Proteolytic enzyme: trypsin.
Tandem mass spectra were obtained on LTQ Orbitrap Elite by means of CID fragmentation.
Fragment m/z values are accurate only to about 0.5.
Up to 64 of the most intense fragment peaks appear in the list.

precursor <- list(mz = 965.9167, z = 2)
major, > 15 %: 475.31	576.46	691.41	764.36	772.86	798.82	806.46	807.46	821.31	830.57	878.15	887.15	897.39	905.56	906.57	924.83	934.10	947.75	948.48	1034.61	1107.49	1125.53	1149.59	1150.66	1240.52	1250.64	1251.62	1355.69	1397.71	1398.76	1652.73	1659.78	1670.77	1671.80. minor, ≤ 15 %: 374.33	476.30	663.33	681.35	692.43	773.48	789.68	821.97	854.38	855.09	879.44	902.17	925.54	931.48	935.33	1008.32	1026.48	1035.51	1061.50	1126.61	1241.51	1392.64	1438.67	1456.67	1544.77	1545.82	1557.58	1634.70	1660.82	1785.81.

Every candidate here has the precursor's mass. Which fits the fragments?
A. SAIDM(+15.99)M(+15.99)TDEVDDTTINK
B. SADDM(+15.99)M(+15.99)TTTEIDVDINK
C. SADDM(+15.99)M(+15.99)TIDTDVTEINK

(A)
Number of matched b and y ions: 24 for A, 4 for B and 6 for C.

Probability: 99%
Peak identities: y(3) (374.33), y(4) (475.31), y(4) M+1 (476.30), y(5) (576.46), b(6)-H2O (663.33), b(6) (681.35), y(6) (691.41), y(6) M+1 (692.43), b(7)-H2O (764.36), y(13)^2+ (772.86), y(7) (806.46), y(7) M+1 (807.46), y(14)^2+ (830.57), y(15)-H2O^2+ (878.15), b(8)-H2O (879.44), y(15)^2+ (887.15), b(8) (897.39), y(8) (905.56), y(8) M+1 (906.57), b(9) (1026.48), y(9) (1034.61), y(9) M+1 (1035.51), b(10)-H2O (1107.49), b(10) (1125.53), b(10) M+1 (1126.61), y(10) (1149.59), y(10) M+1 (1150.66), b(11) (1240.52), b(11) M+1 (1241.51), y(11) (1250.64), y(11) M+1 (1251.62), b(12) (1355.69), y(12) (1397.71), y(12) M+1 (1398.76), b(13)-H2O (1438.67), b(13) (1456.67), y(13) (1544.77), y(13) M+1 (1545.82), b(14) (1557.58), b(15)-H2O (1652.73), y(14) (1659.78), y(14) M+1 (1660.82), b(15) (1670.77), b(15) M+1 (1671.80)